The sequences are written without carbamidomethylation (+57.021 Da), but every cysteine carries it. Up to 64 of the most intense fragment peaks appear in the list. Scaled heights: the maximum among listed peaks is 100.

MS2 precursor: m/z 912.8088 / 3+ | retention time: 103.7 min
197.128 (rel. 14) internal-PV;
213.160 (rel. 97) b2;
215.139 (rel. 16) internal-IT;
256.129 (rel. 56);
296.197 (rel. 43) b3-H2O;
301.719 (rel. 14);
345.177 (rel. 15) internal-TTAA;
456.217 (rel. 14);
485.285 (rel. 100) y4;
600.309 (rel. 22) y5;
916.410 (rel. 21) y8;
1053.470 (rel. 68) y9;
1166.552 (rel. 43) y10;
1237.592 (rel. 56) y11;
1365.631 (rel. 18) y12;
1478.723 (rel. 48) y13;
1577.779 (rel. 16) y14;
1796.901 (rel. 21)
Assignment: VITTAAGNNVAFVLQALHSNDDNPVR
Est. probability: 0.90
Error: +2.0 ppm
Bonds covered: 10 of 25

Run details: Species of origin: Microbacterium sp. LEw-1055. The peptides come from proteins digested with trypsin. MS/MS acquired on Q Exactive HF.